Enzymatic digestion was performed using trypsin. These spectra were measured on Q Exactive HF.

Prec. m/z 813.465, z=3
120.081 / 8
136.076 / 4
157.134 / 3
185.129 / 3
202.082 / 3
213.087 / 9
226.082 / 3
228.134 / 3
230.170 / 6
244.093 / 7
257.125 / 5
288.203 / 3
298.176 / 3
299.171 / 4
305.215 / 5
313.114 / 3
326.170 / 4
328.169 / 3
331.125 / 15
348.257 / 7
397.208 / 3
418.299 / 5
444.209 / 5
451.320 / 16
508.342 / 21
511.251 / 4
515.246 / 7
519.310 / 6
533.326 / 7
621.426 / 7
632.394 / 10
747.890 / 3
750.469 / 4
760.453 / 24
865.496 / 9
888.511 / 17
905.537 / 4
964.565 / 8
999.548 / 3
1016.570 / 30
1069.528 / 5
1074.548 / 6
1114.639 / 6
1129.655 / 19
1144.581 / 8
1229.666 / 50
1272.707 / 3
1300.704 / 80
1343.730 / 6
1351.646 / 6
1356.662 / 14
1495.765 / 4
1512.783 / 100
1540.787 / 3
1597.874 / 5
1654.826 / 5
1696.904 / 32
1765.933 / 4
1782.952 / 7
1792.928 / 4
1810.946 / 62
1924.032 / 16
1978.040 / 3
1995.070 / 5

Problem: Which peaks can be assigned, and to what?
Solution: 451.320 (y1); 508.342 (y2); 621.426 (y3); 750.469 (y4); 865.496 (y5); 964.565 (y6); 519.310 (b2); 632.394 (b3); 760.453 (b4); 888.511 (b5); 1016.570 (b6); 1129.655 (b7); 999.548 (b6-NH3); 1343.730 (b9-H2O); 305.215 (intact tag)

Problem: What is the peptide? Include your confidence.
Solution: [TMTpro]-VDLQQQIMTIVDELGK[TMTpro]
Posterior probability: 0.99